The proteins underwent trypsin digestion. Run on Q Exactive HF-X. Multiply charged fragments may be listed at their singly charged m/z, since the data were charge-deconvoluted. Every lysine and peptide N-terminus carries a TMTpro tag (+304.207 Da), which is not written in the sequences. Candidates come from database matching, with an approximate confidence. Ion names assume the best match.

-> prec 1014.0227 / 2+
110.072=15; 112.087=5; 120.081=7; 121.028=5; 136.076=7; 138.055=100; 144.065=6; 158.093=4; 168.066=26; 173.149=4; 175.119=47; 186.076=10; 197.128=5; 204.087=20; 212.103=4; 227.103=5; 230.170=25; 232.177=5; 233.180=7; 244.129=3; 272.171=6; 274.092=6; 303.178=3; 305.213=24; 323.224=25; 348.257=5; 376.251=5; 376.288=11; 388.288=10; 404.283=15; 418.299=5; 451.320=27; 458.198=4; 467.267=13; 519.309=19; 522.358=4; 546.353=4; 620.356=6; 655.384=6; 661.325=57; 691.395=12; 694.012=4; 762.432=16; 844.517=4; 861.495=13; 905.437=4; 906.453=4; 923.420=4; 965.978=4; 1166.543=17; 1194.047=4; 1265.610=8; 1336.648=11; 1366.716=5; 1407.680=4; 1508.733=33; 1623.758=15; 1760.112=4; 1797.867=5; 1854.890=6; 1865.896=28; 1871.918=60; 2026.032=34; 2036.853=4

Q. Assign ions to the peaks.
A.
* 175.12 = y1 +R
* 661.33 = y6
* 923.42 = y8 +FD
* 1166.54 = y11 +GSV
* 1265.61 = y12 +V
* 1336.65 = y13 +A
* 1407.68 = y14 +A
* 1508.73 = y15 +T
* 1623.76 = y16 +D
* 404.28 = b1 +V
* 519.31 = b2 +D
* 620.36 = b3 +T
* 691.40 = b4 +A
* 762.43 = b5 +A
* 861.50 = b6 +V
* 1366.72 = b11
* 158.09 = y1-NH3
* 458.20 = y4-NH3
* 376.29 = a1
* 244.13 = int. TAA
* 112.09 = Imm-R-NH3
* 120.08 = Imm-F
* 305.21 = intact tag

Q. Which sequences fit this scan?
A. VDTAAVGSVFDVSNADR (99%)

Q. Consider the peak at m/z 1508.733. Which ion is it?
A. m/z 1508.733 is identified as y15, representing the last 15 residues (TAAVGSVFDVSNADR), charge 1+.

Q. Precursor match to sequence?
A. We calculate m/z 1014.0219, so the error is +0.8 ppm.